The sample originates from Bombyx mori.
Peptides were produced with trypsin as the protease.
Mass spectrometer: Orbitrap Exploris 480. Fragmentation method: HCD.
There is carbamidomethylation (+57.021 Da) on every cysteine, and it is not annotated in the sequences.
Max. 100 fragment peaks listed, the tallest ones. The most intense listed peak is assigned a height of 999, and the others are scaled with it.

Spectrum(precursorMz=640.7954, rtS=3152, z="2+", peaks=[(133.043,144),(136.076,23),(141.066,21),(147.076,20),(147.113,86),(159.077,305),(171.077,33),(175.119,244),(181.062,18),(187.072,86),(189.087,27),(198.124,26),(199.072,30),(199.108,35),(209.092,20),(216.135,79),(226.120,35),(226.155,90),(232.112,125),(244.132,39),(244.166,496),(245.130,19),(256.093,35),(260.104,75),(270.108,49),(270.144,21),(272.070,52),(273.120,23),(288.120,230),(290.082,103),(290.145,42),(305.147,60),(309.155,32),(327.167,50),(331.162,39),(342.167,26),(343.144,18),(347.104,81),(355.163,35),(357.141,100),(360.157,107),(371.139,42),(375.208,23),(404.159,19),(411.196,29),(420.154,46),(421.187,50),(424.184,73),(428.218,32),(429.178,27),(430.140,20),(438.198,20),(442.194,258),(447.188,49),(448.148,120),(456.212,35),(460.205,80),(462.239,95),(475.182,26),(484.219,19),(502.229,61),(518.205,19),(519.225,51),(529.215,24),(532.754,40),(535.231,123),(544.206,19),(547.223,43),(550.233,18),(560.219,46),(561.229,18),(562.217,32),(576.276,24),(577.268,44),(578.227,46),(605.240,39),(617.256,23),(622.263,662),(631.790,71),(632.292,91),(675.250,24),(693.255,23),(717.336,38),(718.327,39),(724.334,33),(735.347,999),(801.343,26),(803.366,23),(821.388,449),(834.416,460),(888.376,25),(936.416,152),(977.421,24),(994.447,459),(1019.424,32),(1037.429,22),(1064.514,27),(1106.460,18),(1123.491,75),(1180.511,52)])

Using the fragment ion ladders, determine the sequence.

Since the precursor at m/z 640.7954 has charge 2+, its neutral mass is 1279.576 Da.

The y series goes from the C-terminus, and its starting value is water plus a proton (19.018):
y1 147.113: +128.095 = K
y2 244.166: +97.053 = P
y3 375.208: +131.042 = M
y4 462.239: +87.031 = S
y5 577.268: +115.029 = D
y6 724.334: +147.066 = F
y7 821.388: +97.054 = P
y8 936.416: +115.028 = D
y9 1064.514: +128.098 = K
Step from the last y ion to MH+: 216.07 = a mass that would fit D + T, or E + S

b ladder as read from the N-terminus, with a proton (1.007) as the base:
b ion 460.205: +459.198 = residues not identified by this step
b ion 1037.429: +577.224 = residues not identified by this step
Gap from the last b ion to MH+ - H2O: 225.14 = a mass that would fit K + P

The steps fix [gap 216.07]KDPFDSMPK, where a mass stands for residues that they leave open.

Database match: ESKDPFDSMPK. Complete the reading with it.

216.07: ES, 216.075 by calculation
Its calculated mass is 1279.575 Da, and the precursor gives 1279.576.

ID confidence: very strong
Labelled peaks: 147.113 y1, 189.087 a2, 199.072 b2-18, 226.155 y2-18, 244.166 y2, 327.167 b3-18, 331.162 SKD internal, 360.157 DPF internal, 375.208 y3, 411.196 y7^2, 428.218 SKDP internal, 442.194 b4-18, 447.188 PFDS internal, 460.205 b4, 462.239 y4, 475.182 DPFD internal, 532.754 y9^2, 576.276 y10^2, 577.268 y5, 578.227 PFDSM internal, 631.790 p-18^2, 632.292 p-18^2 13C, 724.334 y6, 801.343 b7-18, 821.388 y7, 888.376 b8-18, 936.416 y8, 1019.424 b9-18, 1037.429 b9, 1064.514 y9